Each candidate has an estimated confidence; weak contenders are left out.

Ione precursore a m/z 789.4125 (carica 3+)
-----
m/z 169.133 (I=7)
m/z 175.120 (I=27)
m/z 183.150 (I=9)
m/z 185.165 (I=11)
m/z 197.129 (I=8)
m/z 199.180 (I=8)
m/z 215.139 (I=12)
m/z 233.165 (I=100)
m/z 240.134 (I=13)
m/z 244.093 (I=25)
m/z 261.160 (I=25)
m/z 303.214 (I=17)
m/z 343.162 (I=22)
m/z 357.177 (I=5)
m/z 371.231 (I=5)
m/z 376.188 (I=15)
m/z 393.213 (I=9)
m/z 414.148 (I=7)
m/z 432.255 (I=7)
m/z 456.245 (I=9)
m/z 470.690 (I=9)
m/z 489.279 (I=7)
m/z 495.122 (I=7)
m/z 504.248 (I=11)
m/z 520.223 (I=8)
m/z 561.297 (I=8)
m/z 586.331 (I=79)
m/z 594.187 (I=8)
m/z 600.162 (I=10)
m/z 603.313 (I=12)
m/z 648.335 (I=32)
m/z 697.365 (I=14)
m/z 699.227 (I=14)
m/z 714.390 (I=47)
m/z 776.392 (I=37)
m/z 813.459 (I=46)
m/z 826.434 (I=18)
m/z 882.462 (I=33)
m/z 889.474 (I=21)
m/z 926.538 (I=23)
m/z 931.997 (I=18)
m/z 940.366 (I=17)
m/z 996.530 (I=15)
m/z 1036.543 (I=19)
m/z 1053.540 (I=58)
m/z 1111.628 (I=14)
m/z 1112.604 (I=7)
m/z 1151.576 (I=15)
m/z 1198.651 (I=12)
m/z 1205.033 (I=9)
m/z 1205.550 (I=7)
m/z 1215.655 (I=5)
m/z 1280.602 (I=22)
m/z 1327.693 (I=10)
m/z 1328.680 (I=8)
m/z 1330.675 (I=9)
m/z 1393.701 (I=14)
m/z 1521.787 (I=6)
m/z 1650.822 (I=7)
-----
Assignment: FIDQVIEKIEDFLQSEEKR - high, 99%
PTMs: none
Theoretical neutral mass: 2365.2165 Da
Mass error: -0.4 ppm
Bonds covered: 17 of 18
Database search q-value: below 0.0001
Species: Mus musculus
Ions assigned:
ion	m/z
y1 +R	175.12
y2 +K	303.21
y3 +E	432.26
y4 +E	561.30
y5 +S	648.34
y6 +Q	776.39
y7 +L	889.47
y8 +F	1036.54
y9 +D	1151.58
y10 +E	1280.60
y11 +I	1393.70
y11^2	697.37
y12 +K	1521.79
y13 +E	1650.82
y14^2 +I	882.46
y15^2 +V	932.00
y17^2 +DQ	1053.54
b2 +FI	261.16
b3 +D	376.19
b4 +Q	504.25
b5 +V	603.31
b10	1215.66
b11 +D	1330.68
b10-NH3	1198.65
a2	233.17
int. DQ	244.09
int. DQV	343.16
int. IDQ	357.18
int. IEK	371.23
int. IDQV	456.25

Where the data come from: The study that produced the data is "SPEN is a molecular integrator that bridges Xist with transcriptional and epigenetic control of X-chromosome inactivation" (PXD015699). The sample material stems from Mus musculus. Sample details: material: nuclear extract; extract: GFP-trap immunoprecipitate. The protease used was trypsin. Setup: Q Exactive HF-X, HCD.